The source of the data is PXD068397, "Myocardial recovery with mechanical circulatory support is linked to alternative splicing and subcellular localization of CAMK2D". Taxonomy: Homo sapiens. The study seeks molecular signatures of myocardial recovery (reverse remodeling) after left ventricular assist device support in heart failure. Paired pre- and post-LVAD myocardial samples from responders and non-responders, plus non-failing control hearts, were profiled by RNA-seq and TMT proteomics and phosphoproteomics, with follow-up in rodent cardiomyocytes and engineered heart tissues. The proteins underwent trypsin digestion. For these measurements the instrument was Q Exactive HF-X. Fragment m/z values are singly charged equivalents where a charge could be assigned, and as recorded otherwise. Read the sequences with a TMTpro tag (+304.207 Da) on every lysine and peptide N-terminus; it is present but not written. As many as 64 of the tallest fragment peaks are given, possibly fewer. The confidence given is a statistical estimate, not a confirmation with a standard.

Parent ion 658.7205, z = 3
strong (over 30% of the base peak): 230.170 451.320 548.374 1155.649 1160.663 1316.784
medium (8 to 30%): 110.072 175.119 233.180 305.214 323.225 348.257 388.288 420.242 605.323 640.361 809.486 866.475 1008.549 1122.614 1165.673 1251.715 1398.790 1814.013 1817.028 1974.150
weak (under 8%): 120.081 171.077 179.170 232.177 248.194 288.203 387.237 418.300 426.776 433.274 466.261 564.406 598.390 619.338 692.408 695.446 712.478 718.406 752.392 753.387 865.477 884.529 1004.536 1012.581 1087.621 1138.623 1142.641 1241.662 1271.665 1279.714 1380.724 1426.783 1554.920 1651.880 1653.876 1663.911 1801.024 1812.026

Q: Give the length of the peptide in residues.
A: A total of 9 residues.

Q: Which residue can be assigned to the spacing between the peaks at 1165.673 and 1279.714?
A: It works out to 114.041, which fits asparagine (N) (residue mass 114.043).

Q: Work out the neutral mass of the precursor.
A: A neutral mass of 1973.140 Da follows from (m/z − 1.00728) × 3.

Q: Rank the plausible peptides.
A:
1) DKPTN(+0.98)NFPK | very likely

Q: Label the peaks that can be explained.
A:
* 451.320 = y1
* 548.374 = y2
* 695.446 = y3
* 809.486 = y4
* 1122.614 = y7
* 1554.920 = y8
* 420.242 = b1
* 426.776 = b2++
* 1165.673 = b5
* 1279.714 = b6
* 640.361 = b6++
* 1426.783 = b7
* 1251.715 = a6
* 1398.790 = a7
* 1974.150 = prec
* 120.081 = imm(F)
* 305.214 = tag ion

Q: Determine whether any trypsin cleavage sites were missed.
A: No missed cleavages.

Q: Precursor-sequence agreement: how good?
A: From the calculated m/z, 658.7207, an error of -0.4 ppm follows.

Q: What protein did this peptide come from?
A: 6-phosphofructo-2-kinase/fructose-2,6-bisphosphatase 2 (PFKFB2, O60825), residues 447 to 455.

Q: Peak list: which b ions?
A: b1, b2, b5, b6 and b7.